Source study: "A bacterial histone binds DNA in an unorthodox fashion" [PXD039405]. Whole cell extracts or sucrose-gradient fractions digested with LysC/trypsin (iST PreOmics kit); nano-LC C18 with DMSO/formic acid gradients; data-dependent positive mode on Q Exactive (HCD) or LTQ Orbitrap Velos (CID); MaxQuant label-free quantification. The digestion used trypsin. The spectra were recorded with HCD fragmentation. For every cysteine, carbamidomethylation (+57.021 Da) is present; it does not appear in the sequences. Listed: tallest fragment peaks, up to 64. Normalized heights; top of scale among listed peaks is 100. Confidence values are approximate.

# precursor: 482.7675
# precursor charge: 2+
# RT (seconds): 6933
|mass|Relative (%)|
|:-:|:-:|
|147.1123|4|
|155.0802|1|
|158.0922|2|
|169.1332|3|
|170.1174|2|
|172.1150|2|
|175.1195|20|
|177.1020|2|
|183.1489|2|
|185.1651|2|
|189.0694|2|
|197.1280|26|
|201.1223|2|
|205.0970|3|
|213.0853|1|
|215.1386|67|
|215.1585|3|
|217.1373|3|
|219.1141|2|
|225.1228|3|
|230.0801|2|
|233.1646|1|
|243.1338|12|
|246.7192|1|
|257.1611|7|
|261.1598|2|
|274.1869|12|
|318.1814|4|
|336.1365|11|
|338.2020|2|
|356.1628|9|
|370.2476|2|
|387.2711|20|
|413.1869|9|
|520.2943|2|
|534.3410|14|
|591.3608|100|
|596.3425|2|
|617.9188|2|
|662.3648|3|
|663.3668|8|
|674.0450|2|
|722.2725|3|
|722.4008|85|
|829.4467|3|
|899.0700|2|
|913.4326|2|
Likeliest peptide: EIMGFLVR
ID confidence: 0.99
Formula: C44H73N11O11S
Calculated mass: 963.5212 Da
Explained intensity: 82%
Protein match: TIGR03545 family protein (B9G79_04545, A0A1Z3N5Z5)
Organism: Bdellovibrio bacteriovorus
Measured neutral mass: 963.520 Da
What each peak is: y1 (175.1195) | y2 (274.1869) | y3 (387.2711) | y4 (534.3410) | y5 (591.3608) | y6 (722.4008) | b2 (243.1338) | y1-NH3 (158.0922) | y2-NH3 (257.1611) | y3-NH3 (370.2476) | b2-H2O (225.1228) | b3-H2O (356.1628) | b4-H2O (413.1869) | a2 (215.1386) | internal GF-CO (177.1020) | internal MG (189.0694) | internal GF (205.0970) | internal FL-CO (233.1646) | internal FL (261.1598) | internal GFL (318.1814) | internal MGF (336.1365)